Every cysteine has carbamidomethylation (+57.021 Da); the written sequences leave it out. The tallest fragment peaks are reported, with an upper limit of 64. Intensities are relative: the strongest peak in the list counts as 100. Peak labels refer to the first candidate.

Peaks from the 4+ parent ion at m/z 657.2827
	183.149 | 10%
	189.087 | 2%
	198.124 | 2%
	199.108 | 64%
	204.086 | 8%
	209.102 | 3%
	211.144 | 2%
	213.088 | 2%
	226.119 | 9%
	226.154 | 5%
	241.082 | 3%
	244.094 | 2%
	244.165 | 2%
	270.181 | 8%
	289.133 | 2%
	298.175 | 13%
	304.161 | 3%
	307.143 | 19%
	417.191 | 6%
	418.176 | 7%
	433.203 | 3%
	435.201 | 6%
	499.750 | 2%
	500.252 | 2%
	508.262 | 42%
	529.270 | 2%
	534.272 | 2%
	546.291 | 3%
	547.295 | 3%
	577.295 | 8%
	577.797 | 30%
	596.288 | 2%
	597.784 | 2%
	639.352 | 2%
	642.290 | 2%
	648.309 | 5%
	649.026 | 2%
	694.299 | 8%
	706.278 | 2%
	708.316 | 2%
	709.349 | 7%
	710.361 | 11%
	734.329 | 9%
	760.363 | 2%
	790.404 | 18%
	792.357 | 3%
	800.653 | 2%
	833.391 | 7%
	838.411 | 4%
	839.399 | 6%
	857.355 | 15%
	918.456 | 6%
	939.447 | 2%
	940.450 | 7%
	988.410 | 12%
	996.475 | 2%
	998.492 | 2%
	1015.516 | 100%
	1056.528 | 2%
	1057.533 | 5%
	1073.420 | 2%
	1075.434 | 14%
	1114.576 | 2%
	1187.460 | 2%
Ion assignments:
307.143,y2
435.201,y3
534.272,y4
694.299,y5
857.355,y6
988.410,y7
1075.434,y8
792.357,b7
289.133,y2-H2O
417.191,y3-H2O
418.176,y3-NH3
211.144,b2-NH3
298.175,b3-NH3
642.290,b11-NH3^2+
Best candidate: KVSTCTDHELENHSMYCVQCK
Estimated confidence: 90%
Modifications: only the fixed ones; Molecular formula: C106H168N32O38S4; Calculated monoisotopic mass: 2625.1080 Da; Bond coverage: 8 of 20; Source protein: E3 ubiquitin-protein ligase TRIM9 (Trim9, Q8C7M3); Position in protein: 225-245; Protein's organism: Mus musculus; Measured neutral mass: 2625.102 Da; Order not shown by the fragments: K1-D7, H8-H13, C20-K21
Likely also present: EDQTEYLEER [z=2] - y2 304.161, y3 433.203, y4 546.291, y5 709.349, y7 939.447

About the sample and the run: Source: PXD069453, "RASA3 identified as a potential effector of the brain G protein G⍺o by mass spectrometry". The sample was sourced from Mus musculus. The peptides result from digestion with trypsin. MS used: Q Exactive Plus.